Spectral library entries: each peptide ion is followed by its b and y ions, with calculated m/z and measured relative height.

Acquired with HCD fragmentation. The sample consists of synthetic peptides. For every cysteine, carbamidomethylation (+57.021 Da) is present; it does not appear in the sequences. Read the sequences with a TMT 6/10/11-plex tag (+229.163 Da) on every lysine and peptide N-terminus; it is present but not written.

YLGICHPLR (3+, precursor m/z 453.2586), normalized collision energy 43
[175.119, 57%] <y(1)>
[193.132, 2%] <y(3) 2+>
[261.661, 3%] <y(4) 2+>
[288.203, 14%] <y(2)>
[385.256, 68%] <y(3)>
[393.234, 49%] <b(1)>
[506.318, 35%] <b(2)>
[522.315, 12%] <y(4)>
[563.339, 100%] <b(3)>
[676.423, 17%] <b(4)>
[682.345, 9%] <y(5)>
[852.451, 3%] <y(7)>

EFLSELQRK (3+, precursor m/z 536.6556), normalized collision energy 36
[266.692, 4%] <y(2) 2+>
[330.721, 5%] <y(3) 2+>
[359.213, 30%] <b(1)>
[376.276, 51%] <y(1)>
[387.263, 99%] <y(4) 2+>
[451.785, 5%] <y(5) 2+>
[495.301, 8%] <y(6) 2+>
[506.281, 35%] <b(2)>
[551.843, 12%] <y(7) 2+>
[616.845, 19%] <b(8) 2+>
[619.365, 41%] <b(3)>
[625.377, 55%] <y(8) 2+>
[660.435, 2%] <y(3)>
[706.397, 36%] <b(4)>
[773.519, 3%] <y(4)>
[835.440, 100%] <b(5)>
[948.524, 17%] <b(6)>
[989.594, 8%] <y(6)>
[1076.583, 6%] <b(7)>
[1102.678, 4%] <y(7)>
[1249.747, 2%] <y(8)>

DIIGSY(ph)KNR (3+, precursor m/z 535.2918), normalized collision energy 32
[175.119, 100%] <y(1)>
[289.162, 11%] <y(2)>
[323.714, 9%] <y(3) 2+>
[345.197, 72%] <b(1)>
[445.228, 6%] <y(4) 2+>
[458.281, 56%] <b(2)>
[488.744, 15%] <y(5) 2+>
[517.255, 71%] <y(6) 2+>
[571.365, 50%] <b(3)>
[573.797, 40%] <y(7) 2+>
[628.387, 21%] <b(4)>
[630.339, 57%] <y(8) 2+>
[658.357, 32%] <b(7) 2+>
[715.378, 96%] <b(8) 2+>

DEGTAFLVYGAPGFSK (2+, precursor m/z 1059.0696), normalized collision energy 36
[345.197, 14%] <b(1)>
[376.276, 26%] <y(1)>
[463.308, 16%] <y(2)>
[474.240, 14%] <b(2)>
[531.261, 4%] <b(3)>
[632.309, 22%] <b(4)>
[667.398, 3%] <y(4)>
[703.346, 33%] <b(5)>
[764.450, 100%] <y(5)>
[835.488, 16%] <y(6)>
[850.414, 44%] <b(6)>
[892.509, 29%] <y(7)>
[963.498, 52%] <b(7)>
[1055.572, 40%] <y(8)>
[1062.567, 39%] <b(8)>
[1154.641, 18%] <y(9)>
[1225.630, 12%] <b(9)>
[1267.725, 9%] <y(10)>
[1282.652, 17%] <b(10)>
[1353.689, 16%] <b(11)>

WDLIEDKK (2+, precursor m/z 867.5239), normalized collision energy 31
[376.276, 20%] <y(1)>
[416.250, 19%] <b(1)>
[489.305, 2%] <y(4) 2+>
[531.276, 60%] <b(2)>
[545.847, 5%] <y(5) 2+>
[602.389, 44%] <y(6) 2+>
[644.361, 20%] <b(3)>
[659.903, 8%] <y(7) 2+>
[679.890, 8%] <b(7) 2+>
[733.534, 100%] <y(2)>
[757.445, 20%] <b(4)>
[848.561, 20%] <y(3)>
[886.487, 20%] <b(5)>
[977.603, 22%] <y(4)>
[1001.514, 92%] <b(6)>
[1090.687, 22%] <y(5)>
[1203.771, 40%] <y(6)>
[1318.798, 28%] <y(7)>
[1358.772, 6%] <b(7)>

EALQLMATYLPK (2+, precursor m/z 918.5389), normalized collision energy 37
[359.213, 18%] <b(1)>
[376.276, 11%] <y(1)>
[430.250, 26%] <b(2)>
[473.328, 100%] <y(2)>
[543.334, 27%] <b(3)>
[586.413, 14%] <y(3)>
[671.393, 44%] <b(4)>
[749.476, 7%] <y(4)>
[784.477, 33%] <b(5)>
[850.524, 7%] <y(5)>
[915.517, 21%] <b(6)>
[921.561, 9%] <y(6)>
[986.554, 16%] <b(7)>
[1052.601, 7%] <y(7)>
[1087.602, 13%] <b(8)>
[1165.685, 4%] <y(8)>
[1250.665, 5%] <b(9)>
[1293.744, 3%] <y(9)>
[1363.749, 7%] <b(10)>
[1406.828, 1%] <y(10)>